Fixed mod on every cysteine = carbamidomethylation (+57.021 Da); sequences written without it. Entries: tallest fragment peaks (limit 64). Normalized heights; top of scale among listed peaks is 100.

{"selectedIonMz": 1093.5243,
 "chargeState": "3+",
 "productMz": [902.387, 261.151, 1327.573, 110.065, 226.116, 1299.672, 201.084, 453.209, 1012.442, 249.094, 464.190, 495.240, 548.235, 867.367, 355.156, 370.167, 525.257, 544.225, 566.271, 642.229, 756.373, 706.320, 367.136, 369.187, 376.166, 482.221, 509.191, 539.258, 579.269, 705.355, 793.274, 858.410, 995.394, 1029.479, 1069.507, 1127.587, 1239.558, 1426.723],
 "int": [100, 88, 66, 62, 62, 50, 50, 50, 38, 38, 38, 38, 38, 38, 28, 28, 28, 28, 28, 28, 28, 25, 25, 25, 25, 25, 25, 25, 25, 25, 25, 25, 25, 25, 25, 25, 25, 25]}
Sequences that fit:
#1 AEIENNLEREEVVQGQTTAHQPQEGDDNK, 0.60
Neutral mass: 3277.551 Da
Identified fragments: {"b2": 201.08, "y2": 261.15, "internal PQE": 355.16, "internal EREE": 544.23, "y5": 548.24, "internal PQEGDD": 642.23, "y8": 902.39, "y9-H2O": 1012.44, "b9": 1069.51, "y22-NH3 2+": 1239.56, "b11": 1327.57}

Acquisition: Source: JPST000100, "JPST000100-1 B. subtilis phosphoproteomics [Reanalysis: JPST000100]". The sample was sourced from Bacillus subtilis. Experimental condition: extract: phosphopeptide enrichment. Proteolytic enzyme: trypsin. The mass spectrometer used for acquisition was TripleTOF 5600.